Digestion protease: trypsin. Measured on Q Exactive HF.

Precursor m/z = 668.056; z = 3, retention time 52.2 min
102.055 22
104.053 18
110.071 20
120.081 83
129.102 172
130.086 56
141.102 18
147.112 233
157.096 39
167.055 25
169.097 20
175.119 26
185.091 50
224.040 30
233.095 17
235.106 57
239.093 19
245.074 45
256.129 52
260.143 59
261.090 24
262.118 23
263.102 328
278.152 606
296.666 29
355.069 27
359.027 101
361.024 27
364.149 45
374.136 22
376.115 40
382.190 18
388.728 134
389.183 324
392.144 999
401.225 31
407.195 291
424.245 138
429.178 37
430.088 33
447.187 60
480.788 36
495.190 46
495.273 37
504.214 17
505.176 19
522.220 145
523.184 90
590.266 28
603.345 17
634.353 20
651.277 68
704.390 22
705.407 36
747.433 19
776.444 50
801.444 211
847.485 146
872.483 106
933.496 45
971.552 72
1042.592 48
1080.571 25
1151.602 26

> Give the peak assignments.
immonium E: 102.055
immonium M: 104.053
immonium H: 110.071
y1: 175.119
b5²⁺: 296.666
b3: 382.190
b7²⁺: 388.728
y7²⁺: 401.225
b8²⁺: 424.245
b9²⁺: 480.788
b4: 495.273
y5: 603.345
y6: 704.390
b6: 705.407
b7: 776.444
y7: 801.444
b8: 847.485
y8: 872.483
y9: 971.552
y10: 1042.592

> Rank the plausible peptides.
HMILPIAALAVAPTTEVVR, firm
Likely also present: SPAFDAIMAATLK (2+), giving y1 147.112, b2 185.091, b3 256.129, y6 634.353, y10 1080.571, y11 1151.602